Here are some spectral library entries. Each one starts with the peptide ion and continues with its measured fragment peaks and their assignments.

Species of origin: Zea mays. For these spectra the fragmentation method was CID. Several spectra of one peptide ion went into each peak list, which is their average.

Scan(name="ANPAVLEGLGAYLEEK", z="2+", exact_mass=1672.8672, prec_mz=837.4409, mz_values=[313.1829, 354.1706, 381.2439, 427.2219, 453.2391, 455.2437, 510.2879, 567.3166, 623.3377, 624.3367, 681.3388, 726.3784, 744.8898, 745.3916, 752.3788, 809.3996, 828.9176, 839.4059, 849.4508, 889.4429, 922.4809, 934.4908, 979.4953, 1002.5020, 1004.5346, 1080.5035, 1108.5317, 1129.6055, 1221.6215, 1222.6244], intensity_values=[9, 24, 17, 13, 23, 11, 10, 12, 8, 13, 26, 21, 55, 100, 47, 41, 24, 38, 10, 19, 17, 7, 52, 12, 10, 6, 42, 18, 43, 43], ann=["", "b4", "internal PAVL", "", "b5", "", "internal PAVLE", "", "", "", "y5", "", "y14^2", "y14^2+i", "b8", "y7", "parent-NH3^2", "", "", "", "b10", "", "y9", "", "", "", "y10", "", "y11", "y11+i"])
Confidence: 99%

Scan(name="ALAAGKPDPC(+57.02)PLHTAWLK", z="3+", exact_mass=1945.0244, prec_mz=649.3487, mz_values=[256.1607, 469.2354, 483.2722, 517.3042, 540.2681, 564.6216, 587.9632, 611.8153, 618.3503, 625.6608, 625.9924, 717.8520, 724.3881, 750.8728, 755.4081, 767.3682, 769.3536, 770.3587, 810.4123, 845.9283, 868.4901, 881.4458, 900.9578, 965.5426, 981.4761, 1222.6233], intensity_values=[17, 12, 12, 11, 21, 18, 36, 66, 22, 17, 21, 49, 69, 12, 37, 23, 12, 14, 43, 38, 11, 100, 11, 42, 16, 11], ann=["b3", "", "y8^2", "y4", "", "", "y16^3", "y10^2", "y5", "y17^3", "y17^3+i", "y12^2", "b8", "b15^2", "y6", "", "", "", "y14^2", "y15^2", "y7", "y16^2", "", "y8", "b10", "y10"])
Confidence: 99%